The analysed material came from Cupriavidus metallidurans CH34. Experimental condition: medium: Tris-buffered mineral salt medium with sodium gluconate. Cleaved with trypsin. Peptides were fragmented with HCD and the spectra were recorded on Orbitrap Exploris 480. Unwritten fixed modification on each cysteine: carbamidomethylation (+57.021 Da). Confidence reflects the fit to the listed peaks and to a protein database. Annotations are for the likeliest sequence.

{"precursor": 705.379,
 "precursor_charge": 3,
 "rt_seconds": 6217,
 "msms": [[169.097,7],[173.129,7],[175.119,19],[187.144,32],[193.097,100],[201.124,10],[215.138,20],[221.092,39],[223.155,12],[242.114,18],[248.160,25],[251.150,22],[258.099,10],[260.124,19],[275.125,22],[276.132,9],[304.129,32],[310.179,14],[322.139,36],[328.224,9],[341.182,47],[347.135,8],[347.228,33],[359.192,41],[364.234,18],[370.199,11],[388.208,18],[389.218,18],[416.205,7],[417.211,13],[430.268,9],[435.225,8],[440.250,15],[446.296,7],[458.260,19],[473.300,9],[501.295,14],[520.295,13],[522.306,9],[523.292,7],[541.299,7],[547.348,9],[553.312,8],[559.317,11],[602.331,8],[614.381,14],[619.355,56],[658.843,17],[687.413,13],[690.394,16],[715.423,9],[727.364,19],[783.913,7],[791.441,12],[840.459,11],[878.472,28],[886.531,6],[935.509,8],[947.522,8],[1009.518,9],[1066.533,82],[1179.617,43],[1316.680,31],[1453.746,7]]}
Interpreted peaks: 175.119 (y1 +R); 522.306 (y4 +ALY); 619.355 (y5 +P); 310.179 (y5^2); 690.394 (y6 +A); 791.441 (y7 +T); 878.472 (y8 +S); 1009.518 (y9 +M); 1066.533 (y10 +G); 1179.617 (y11 +I); 1316.680 (y12 +H); 658.843 (y12^2); 1453.746 (y13 +H); 783.913 (y14^2 +I); 840.459 (y15^2 +L); 947.522 (y17^2 +TI); 221.092 (b2 +GY); 322.139 (b3 +T); 435.225 (b4 +I); 935.509 (b8); 553.312 (b10^2 +IG); 602.331 (y5-NH3); 304.129 (b3-H2O); 417.211 (b4-H2O); 193.097 (a2); 169.097 (AP internal); 187.144 (TI-CO internal); 215.138 (TI internal); 223.155 (IH-CO internal); 242.114 (STA-H2O internal); 251.150 (IH internal); 260.124 (STA internal); 275.125 (HH internal); 328.224 (TIL internal); 341.182 (TAPA internal); 364.234 (LIH internal); 388.208 (IHH internal); 501.295 (LIHH internal)
Peptide call: GYTILIHHIGMSTAPALYR [99%]
Molecular formula: C97H152N26O25S | Theoretical neutral mass: 2113.1143 Da | Protein: Extra-cytoplasmic Solute Receptor (bug, Q1LS60) | Protein's organism: Cupriavidus metallidurans | Order not shown by the fragments: G1-Y2, A16-Y18